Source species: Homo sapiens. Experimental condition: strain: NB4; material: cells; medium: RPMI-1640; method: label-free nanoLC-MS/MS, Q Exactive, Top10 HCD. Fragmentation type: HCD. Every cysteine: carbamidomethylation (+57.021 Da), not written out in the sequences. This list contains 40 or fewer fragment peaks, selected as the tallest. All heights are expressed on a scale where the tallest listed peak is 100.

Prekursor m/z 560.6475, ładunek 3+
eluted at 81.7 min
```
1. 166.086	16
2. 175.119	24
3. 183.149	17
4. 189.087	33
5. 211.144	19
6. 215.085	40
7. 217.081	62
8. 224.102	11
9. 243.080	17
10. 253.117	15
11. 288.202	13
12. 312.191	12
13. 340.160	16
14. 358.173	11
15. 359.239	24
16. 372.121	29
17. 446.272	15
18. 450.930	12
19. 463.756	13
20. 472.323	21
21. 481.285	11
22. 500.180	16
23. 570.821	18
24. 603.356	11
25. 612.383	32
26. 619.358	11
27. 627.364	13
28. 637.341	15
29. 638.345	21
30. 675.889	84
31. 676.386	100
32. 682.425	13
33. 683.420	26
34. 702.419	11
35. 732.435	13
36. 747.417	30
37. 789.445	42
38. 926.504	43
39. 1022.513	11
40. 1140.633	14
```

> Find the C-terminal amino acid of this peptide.
The residue is arginine (R).

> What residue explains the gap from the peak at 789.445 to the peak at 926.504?
With a residue mass of 137.059, histidine (H) matches the gap of 137.059.

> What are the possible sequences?
SEIPLTLHSVSELVR
P(correct): 0.99

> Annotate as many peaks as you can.
- y12++ M+1, 676.386
- y12++, 675.889
- b2, 217.081
- y8, 926.504
- y7, 789.445
- a2, 189.087
- y1, 175.119
- internal IP, 211.144
- y10++, 570.821
- internal IP-CO, 183.149
- y10, 1140.633
- y8++, 463.756
- y13++, 732.435
- y11++, 627.364
- y12+++, 450.930
- internal PLT, 312.191
- y6, 702.419